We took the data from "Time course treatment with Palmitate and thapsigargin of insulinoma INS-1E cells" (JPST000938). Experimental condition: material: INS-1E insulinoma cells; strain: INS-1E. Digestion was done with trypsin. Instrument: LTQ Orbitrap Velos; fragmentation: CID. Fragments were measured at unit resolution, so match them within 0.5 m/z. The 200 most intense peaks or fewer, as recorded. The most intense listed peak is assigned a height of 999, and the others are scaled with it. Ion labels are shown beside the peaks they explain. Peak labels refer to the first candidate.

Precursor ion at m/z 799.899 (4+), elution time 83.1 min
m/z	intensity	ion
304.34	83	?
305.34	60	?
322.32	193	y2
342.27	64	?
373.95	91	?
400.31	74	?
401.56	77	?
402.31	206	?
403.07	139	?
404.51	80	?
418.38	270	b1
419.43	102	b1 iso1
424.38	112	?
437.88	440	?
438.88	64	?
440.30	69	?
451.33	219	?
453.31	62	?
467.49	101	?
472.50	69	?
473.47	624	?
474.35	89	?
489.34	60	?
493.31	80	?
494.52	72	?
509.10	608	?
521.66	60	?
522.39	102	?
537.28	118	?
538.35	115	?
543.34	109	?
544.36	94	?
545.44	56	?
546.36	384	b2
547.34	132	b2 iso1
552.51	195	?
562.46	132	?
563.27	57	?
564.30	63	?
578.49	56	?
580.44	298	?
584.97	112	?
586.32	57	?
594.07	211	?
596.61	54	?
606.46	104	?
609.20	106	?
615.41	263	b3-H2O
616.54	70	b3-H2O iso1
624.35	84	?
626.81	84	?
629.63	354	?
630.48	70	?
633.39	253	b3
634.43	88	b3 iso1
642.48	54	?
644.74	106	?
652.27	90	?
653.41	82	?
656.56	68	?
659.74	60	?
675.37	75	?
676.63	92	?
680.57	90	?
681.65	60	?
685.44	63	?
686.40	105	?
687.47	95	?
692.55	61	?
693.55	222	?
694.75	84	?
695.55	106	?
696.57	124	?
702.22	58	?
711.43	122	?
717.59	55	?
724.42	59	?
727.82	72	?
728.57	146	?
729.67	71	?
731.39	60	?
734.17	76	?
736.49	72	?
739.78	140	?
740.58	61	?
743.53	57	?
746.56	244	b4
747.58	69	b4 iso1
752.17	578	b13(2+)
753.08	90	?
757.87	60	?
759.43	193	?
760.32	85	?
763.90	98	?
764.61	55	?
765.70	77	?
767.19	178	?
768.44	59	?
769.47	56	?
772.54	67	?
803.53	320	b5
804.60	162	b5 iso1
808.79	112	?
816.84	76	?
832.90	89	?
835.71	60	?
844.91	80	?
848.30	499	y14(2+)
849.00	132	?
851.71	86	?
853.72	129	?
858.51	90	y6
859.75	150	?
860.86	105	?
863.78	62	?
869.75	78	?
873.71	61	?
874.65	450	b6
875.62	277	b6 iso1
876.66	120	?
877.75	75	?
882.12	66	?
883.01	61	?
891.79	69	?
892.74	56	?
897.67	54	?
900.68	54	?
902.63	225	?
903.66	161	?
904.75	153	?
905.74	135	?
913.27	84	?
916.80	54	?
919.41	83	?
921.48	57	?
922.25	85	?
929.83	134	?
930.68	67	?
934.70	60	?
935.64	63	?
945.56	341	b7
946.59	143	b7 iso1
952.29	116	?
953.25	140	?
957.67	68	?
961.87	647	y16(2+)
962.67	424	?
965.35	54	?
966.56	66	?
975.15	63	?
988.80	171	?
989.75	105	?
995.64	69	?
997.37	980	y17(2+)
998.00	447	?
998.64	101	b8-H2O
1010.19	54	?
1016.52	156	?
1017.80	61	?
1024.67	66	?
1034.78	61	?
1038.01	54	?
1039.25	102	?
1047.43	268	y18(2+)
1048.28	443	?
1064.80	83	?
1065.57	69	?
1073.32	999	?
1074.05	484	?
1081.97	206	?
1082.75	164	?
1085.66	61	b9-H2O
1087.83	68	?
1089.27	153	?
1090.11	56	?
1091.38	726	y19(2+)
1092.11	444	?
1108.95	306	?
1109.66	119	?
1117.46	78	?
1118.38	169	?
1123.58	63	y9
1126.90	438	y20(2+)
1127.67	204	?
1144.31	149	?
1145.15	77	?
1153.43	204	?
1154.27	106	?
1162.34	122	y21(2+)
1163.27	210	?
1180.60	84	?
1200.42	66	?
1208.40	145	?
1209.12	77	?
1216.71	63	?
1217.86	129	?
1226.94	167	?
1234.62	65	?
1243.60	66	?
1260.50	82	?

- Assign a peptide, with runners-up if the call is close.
  [iTRAQ8plex]-LQSLGAAASTANLLDDVEGHAYEEDFR
Match probability: 99%